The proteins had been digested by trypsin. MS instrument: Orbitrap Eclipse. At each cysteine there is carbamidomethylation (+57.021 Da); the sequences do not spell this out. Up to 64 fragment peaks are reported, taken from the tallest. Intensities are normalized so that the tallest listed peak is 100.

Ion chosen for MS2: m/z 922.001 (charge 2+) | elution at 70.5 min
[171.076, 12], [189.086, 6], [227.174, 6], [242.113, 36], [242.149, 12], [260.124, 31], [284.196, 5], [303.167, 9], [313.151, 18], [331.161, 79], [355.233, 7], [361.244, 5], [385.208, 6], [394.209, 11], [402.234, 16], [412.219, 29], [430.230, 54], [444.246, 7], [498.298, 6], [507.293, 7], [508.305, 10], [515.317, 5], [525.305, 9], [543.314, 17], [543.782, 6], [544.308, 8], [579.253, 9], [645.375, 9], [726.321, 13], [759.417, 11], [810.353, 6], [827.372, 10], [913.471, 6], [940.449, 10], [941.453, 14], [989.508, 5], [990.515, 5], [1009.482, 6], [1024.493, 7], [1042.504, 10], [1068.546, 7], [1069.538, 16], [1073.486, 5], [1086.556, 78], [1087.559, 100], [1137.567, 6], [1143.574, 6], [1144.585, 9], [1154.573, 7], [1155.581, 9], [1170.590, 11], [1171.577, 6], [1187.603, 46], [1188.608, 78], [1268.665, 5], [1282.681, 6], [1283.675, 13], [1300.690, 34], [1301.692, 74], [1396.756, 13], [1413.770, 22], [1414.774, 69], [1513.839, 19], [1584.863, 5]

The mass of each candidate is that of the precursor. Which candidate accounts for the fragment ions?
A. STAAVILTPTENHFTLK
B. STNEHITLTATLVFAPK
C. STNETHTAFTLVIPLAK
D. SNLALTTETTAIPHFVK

Answer: A

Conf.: confident, 99%
Interpreted peaks: 171.076 is b2-H2O; 189.086 is b2; 227.174 is internal IL; 242.113 is b3-H2O; 242.149 is internal AAV; 260.124 is b3; 284.196 is internal AVI; 303.167 is a4; 313.151 is b4-H2O; 331.161 is b4; 355.233 is internal AAVI; 361.244 is y3; 402.234 is a5; 412.219 is b5-H2O; 430.230 is b5; 515.317 is a6; 525.305 is b6-H2O; 543.314 is b6; 543.782 is y9^2; 579.253 is internal PTENH; 645.375 is y5; 726.321 is internal PTENHF; 759.417 is y6; 989.508 is y8; 990.515 is y8 M+1; 1068.546 is y9-H2O; 1069.538 is y9-NH3; 1086.556 is y9; 1087.559 is y9 M+1; 1187.603 is y10; 1282.681 is y11-H2O; 1300.690 is y11; 1396.756 is y12-NH3; 1413.770 is y12